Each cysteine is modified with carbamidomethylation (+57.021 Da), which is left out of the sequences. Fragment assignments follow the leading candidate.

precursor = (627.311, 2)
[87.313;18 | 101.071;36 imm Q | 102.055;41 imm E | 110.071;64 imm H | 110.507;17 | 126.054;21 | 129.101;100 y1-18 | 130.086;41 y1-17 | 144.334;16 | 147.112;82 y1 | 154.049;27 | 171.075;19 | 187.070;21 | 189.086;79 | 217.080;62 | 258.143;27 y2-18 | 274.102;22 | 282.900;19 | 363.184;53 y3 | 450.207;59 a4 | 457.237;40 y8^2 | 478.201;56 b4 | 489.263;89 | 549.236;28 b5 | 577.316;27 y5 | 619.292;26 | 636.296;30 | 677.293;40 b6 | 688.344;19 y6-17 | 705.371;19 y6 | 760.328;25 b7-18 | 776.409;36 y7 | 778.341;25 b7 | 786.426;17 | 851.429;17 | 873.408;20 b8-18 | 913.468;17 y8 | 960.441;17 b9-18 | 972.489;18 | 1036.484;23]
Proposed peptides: {"[Gln->pyro-Glu]-QTQHAQTLSEK": "99%"}
Mods: cyclisation to pyroglutamate on the N-terminus | Molecular formula: C52H84N16O20 | Theoretical neutral mass: 1252.6048 Da | Intensity explained: 62% | Bond coverage: 7 of 10 | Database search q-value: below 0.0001 | Taxon: Sparus aurata
Likely co-fragmented peptide: SEGETIM[Oxidation]PSTGK, charge 2, m/z 626.79; its peaks: 217.080 -> b2 | 274.102 -> b3 | 489.263 -> y5 | 636.296 -> y6 | 1036.484 -> y10

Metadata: Biological source: Sparus aurata. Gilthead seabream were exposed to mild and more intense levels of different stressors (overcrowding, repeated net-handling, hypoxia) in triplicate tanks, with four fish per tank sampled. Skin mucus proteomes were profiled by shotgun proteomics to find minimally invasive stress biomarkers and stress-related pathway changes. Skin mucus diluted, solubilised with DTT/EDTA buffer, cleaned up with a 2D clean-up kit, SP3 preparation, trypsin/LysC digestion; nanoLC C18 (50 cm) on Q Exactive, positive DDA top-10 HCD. The sample: material: skin mucus; treatment: hypoxia. The proteins underwent trypsin digestion. Run on Q Exactive.